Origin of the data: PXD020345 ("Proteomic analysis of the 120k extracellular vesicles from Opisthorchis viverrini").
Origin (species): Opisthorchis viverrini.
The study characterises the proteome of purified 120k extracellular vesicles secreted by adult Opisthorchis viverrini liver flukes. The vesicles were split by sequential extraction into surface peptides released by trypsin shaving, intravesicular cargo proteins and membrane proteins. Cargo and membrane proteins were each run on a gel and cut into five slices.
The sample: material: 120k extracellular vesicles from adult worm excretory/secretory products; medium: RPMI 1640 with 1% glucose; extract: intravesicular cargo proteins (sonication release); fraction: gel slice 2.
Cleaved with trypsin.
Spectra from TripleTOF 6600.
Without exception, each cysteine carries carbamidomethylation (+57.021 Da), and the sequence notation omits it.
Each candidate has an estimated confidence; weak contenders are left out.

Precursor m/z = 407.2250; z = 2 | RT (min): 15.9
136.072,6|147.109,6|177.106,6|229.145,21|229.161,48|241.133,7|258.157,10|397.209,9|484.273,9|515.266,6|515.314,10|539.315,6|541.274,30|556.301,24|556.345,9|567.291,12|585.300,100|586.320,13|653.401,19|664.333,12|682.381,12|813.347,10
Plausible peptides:
#1 TRPETPL: 90%
Modifications: none; Formula: C35H60N10O12; Measured neutral mass: 812.435 Da
Ion assignments: 229.161 is y2 | 241.133 is b2-NH3 | 258.157 is b2 | 556.301 is y5 | 567.291 is b5-H2O | 585.300 is b5 | 664.333 is b6-H2O